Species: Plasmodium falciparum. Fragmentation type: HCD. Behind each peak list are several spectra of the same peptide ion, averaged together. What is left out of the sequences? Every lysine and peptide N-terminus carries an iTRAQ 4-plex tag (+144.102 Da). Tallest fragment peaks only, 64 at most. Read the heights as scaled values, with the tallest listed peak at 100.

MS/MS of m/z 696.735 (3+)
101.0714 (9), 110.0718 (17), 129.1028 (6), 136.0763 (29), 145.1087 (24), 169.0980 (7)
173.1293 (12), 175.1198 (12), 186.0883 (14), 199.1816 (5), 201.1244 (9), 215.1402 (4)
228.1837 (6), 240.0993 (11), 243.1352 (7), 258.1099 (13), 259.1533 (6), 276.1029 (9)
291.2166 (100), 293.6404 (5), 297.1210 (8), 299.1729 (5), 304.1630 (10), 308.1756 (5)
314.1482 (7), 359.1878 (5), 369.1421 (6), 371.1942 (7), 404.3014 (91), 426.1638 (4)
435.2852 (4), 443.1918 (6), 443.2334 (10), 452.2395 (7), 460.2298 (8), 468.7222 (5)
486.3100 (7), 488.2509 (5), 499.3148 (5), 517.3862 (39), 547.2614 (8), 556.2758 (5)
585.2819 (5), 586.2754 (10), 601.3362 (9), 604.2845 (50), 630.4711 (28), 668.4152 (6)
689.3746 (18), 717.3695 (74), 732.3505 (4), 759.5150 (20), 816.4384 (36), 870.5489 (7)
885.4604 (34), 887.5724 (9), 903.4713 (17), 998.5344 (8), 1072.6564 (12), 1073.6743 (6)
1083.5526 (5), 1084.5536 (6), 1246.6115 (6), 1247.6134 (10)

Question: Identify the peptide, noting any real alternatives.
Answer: NSNSGLVSIGQQELILK (0.99)

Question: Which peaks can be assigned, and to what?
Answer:
ion	m/z
y(1)	291.2166
y(2)	404.3014
b(6)	717.3695
b(5)	604.2845
y(3)	517.3862
b(7)	816.4384
b(8)-H2O	885.4604
y(4)	630.4711
tag ion	145.1087
y(5)	759.5150
a(6)	689.3746
b(8)	903.4713
int GQ	186.0883
int QE	258.1099
y(8)	1072.6564
int SI-CO	173.1293
int QE-H2O	240.0993
b(5)-H2O	586.2754
int SI	201.1244
y(6)	887.5724
Q immonium	101.0714
b(4)	547.2614
b(3)	460.2298
int QEL	371.1942
int EL	243.1352
y(6)-NH3	870.5489
int GQQ	314.1482
y(8) isotope	1073.6743
b(1)	259.1533
int GQQE	443.1918
y(7)-H2O(2+)	499.3148
int IGQ	299.1729
int EL-CO	215.1402
y(6)-H2O(2+)	435.2852